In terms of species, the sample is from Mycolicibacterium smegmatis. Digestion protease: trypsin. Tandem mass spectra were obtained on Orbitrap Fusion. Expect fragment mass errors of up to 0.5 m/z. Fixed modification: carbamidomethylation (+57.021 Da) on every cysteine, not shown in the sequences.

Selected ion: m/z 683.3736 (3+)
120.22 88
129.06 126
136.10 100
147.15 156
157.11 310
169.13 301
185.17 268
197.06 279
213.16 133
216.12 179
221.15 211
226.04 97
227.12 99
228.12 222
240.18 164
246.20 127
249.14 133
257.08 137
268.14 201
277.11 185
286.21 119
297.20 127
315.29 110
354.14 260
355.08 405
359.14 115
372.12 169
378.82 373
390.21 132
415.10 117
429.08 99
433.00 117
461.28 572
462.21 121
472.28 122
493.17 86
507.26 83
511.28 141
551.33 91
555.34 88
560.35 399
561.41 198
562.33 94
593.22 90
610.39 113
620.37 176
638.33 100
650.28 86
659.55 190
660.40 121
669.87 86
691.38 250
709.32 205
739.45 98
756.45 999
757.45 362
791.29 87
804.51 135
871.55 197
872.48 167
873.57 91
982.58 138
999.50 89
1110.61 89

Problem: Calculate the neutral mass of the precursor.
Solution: 2047.099 Da, found by subtracting 1.00728 from the m/z and multiplying the difference by 3.

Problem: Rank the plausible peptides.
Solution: LATFFELVQQDPVVSQVK (confidence 99%)

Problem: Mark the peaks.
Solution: 120.22 = imm. F; 129.06 = y1-H2O; 147.15 = y1; 157.11 = a2; 185.17 = b2; 246.20 = y2; 268.14 = b3-H2O; 286.21 = b3; 378.82 = y7^2+; 461.28 = y4; 462.21 = y4 iso1; 560.35 = y5; 561.41 = y5 iso1; 659.55 = y6; 691.38 = b6-H2O; 709.32 = b6; 739.45 = y7-NH3; 756.45 = y7; 757.45 = y7 iso1; 871.55 = y8; 982.58 = y9-NH3; 999.50 = y9; 1110.61 = y10-NH3